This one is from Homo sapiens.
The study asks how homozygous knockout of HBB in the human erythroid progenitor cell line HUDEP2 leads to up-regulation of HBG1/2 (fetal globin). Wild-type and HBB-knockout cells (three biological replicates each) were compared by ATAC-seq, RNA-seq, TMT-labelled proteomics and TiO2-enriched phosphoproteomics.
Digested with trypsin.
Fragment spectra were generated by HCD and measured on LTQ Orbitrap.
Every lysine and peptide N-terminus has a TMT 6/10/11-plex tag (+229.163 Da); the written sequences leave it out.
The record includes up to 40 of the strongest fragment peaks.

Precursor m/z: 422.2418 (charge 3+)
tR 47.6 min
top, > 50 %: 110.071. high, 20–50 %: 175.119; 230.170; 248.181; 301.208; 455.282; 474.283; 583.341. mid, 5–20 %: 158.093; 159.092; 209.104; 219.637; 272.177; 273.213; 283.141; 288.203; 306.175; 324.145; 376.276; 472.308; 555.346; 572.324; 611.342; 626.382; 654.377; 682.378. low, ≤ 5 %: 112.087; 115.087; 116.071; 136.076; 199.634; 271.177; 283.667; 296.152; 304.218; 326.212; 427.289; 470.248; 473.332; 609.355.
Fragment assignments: 110.071 is Imm-H, 301.208 is b(1), 175.119 is y(1), 474.283 is y(3), 230.170 is intact tag, 455.282 is b(3), 583.341 is b(4), 611.342 is y(4), 273.213 is a(1), 555.346 is a(4), 288.203 is y(2), 159.092 is Imm-W, 306.175 is y(4)^2, 654.377 is b(5), 682.378 is y(5), 158.093 is y(1)-NH3, 209.104 is AH internal, 324.145 is HW internal, 626.382 is a(5), 283.141 is PGQ internal, 271.177 is y(2)-NH3, 112.087 is Imm-R-NH3, 296.152 is HW-CO internal, 427.289 is a(3)
Ranked matches:
* APGQAHWLR (very strong)
Elemental formula: C55[13C]4H90N17[15N]O13
Calculated monoisotopic mass: 1263.7039 Da
Explained intensity: 79%
Bonds covered: 7 of 8
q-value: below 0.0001
From protein: Ephrin type-B receptor 4 (EPHB4, P54760)
Protein positions: 66-74
Order taken from the database: P2-G3